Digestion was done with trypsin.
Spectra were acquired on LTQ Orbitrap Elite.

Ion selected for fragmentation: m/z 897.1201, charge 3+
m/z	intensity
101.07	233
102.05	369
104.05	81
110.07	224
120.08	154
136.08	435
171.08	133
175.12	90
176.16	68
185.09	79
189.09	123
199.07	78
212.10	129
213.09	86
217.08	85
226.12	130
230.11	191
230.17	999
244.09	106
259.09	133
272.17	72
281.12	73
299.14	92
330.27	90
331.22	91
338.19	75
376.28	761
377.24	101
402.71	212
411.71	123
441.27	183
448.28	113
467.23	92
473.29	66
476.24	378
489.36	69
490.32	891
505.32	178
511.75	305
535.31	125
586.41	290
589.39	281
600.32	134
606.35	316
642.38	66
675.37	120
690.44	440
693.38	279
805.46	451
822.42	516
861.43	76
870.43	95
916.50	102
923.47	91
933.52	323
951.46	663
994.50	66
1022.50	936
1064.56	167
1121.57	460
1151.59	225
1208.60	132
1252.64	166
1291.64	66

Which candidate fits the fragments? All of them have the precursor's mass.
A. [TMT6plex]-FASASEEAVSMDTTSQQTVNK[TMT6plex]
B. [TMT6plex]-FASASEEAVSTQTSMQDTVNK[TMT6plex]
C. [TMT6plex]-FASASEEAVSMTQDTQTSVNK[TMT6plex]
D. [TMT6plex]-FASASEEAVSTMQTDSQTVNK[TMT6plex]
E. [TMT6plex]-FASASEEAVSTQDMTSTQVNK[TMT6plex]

Answer: B, [TMT6plex]-FASASEEAVSTQTSMQDTVNK[TMT6plex]. Matched b and y ions: 14 for A, 19 for B, 13 for C, 14 for D and 14 for E.

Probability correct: 0.99
What each peak is: 101.07 -> imm Q; 102.05 -> imm E; 104.05 -> imm M; 120.08 -> imm F; 171.08 -> int. ST-H2O; 189.09 -> int. ST; 199.07 -> int. SE-H2O; 212.10 -> int. TQ-H2O; 217.08 -> int. SE; 230.11 -> int. TQ; 230.17 -> whole tag; 244.09 -> int. QD; 259.09 -> int. EE; 376.28 -> y1; 377.24 -> b1; 448.28 -> b2; 473.29 -> y2-NH3; 490.32 -> y2; 535.31 -> b3; 589.39 -> y3; 606.35 -> b4; 675.37 -> b5-H2O; 690.44 -> y4; 693.38 -> b5; 805.46 -> y5; 822.42 -> b6; 861.43 -> y14-NH3 2+; 916.50 -> y6-NH3; 923.47 -> a7; 933.52 -> y6; 951.46 -> b7; 994.50 -> a8; 1022.50 -> b8; 1064.56 -> y7; 1121.57 -> b9; 1151.59 -> y8; 1208.60 -> b10; 1252.64 -> y9; 1291.64 -> b11-H2O